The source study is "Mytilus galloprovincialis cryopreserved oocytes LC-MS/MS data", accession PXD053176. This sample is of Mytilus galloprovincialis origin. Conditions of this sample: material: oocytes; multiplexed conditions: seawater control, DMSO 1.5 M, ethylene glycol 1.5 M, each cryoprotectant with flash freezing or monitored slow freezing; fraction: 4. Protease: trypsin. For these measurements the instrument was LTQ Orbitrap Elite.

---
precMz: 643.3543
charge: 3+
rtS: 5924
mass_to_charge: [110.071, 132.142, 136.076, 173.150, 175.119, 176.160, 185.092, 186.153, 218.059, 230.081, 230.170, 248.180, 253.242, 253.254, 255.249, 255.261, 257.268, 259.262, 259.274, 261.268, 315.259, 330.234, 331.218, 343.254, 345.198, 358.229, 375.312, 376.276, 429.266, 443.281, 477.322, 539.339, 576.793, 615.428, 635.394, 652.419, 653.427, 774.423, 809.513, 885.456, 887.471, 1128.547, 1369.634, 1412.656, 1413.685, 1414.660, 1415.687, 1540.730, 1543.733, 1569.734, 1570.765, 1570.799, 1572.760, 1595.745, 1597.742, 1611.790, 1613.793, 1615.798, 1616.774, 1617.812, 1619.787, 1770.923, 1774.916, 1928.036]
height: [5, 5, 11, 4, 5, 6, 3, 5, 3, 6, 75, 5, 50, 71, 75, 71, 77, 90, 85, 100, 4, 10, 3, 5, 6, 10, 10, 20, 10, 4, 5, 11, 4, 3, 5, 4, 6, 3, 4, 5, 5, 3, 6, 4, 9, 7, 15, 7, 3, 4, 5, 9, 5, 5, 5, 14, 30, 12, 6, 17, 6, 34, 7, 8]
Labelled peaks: nothing assigned
Candidate sequences: not identified
Precursor neutral mass: 1927.041 Da